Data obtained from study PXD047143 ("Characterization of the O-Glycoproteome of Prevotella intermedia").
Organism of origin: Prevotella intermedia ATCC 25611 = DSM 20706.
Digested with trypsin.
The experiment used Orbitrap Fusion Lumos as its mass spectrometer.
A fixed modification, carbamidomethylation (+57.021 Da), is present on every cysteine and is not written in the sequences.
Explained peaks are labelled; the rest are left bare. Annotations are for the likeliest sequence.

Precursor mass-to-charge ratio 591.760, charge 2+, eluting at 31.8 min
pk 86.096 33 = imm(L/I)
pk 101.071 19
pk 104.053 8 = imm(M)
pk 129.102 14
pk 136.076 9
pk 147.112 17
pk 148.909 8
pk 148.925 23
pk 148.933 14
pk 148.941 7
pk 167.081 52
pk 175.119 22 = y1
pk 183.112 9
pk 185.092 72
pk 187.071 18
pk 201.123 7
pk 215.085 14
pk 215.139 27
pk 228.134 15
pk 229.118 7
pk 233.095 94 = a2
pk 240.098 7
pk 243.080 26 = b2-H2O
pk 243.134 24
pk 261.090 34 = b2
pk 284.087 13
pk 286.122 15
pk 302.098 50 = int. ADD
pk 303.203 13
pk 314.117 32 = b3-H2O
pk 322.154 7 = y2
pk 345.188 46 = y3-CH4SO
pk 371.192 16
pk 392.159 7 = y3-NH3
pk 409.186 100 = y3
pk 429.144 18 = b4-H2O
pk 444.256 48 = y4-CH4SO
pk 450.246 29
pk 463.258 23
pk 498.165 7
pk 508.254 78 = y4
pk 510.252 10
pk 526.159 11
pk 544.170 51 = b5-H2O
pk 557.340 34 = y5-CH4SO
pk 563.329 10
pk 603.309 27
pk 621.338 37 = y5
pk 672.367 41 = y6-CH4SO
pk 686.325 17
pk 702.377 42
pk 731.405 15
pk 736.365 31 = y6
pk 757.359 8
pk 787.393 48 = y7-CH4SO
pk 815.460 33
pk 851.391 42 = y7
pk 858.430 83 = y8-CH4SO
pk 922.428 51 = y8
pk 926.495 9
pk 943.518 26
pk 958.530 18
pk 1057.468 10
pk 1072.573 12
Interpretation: EMADDLVSM(+15.99)R - 0.99
Modifications: oxidation on M9
Elemental formula: C46H79N13O19S2
Bond coverage: 8 of 9
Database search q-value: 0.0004
Neutral mass: 1181.505 Da